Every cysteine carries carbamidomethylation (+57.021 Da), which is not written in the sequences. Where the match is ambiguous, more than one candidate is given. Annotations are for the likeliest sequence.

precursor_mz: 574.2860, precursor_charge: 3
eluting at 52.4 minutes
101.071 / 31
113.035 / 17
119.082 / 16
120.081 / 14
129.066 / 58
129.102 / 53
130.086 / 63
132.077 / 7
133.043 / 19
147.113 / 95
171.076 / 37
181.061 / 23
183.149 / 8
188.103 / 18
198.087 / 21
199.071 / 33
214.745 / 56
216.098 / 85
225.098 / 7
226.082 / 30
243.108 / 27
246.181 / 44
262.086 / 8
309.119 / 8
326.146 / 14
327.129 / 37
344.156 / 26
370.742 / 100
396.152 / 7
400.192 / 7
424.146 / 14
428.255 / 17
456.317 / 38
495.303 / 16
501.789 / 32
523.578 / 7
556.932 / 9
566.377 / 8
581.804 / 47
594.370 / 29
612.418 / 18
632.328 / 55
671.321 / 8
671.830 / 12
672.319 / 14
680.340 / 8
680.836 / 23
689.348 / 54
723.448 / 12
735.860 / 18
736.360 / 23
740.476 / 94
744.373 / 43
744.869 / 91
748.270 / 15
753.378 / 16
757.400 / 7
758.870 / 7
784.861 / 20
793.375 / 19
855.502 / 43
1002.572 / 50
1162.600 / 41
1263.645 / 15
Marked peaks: {"101.071": "Q immonium", "120.081": "F immonium", "129.102": "y1-H2O", "130.086": "y1-NH3", "133.043": "C(cam) immonium", "147.113": "y1", "188.103": "a2", "198.087": "b2-H2O", "199.071": "b2-NH3", "216.098": "b2", "243.108": "internal NQ", "246.181": "y2", "262.086": "internal TC", "326.146": "b3-H2O", "327.129": "b3-NH3", "344.156": "b3", "370.742": "y6++", "400.192": "internal DQR", "428.255": "y7++", "456.317": "y4", "495.303": "internal QRPI", "501.789": "y8++", "581.804": "y9++", "612.418": "y5", "632.328": "y10++", "680.340": "y11-H2O++", "680.836": "y11-NH3++", "689.348": "y11++", "723.448": "y6-NH3", "740.476": "y6", "744.373": "y12-H2O++", "744.869": "y12-NH3++", "753.378": "y12++", "855.502": "y7", "1002.572": "y8", "1162.600": "y9", "1263.645": "y10"}
Candidates, best first: {"TNQNTCFDQRPIVK": 0.99}
Chemical formula: C72H117N23O24S
Calculated monoisotopic mass: 1719.8363 Da
Mass error: -0.0 ppm
Share of listed intensity explained: 74%
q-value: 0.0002

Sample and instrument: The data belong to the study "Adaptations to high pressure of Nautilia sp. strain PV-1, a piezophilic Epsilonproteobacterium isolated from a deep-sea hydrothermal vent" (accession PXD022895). The sample originates from Nautilia sp. PV-1. Recorded for this sample: strain: PV-1; material: cells; genome: NZ_CP026530. The digest was prepared with trypsin. Instrument of acquisition: Q Exactive HF.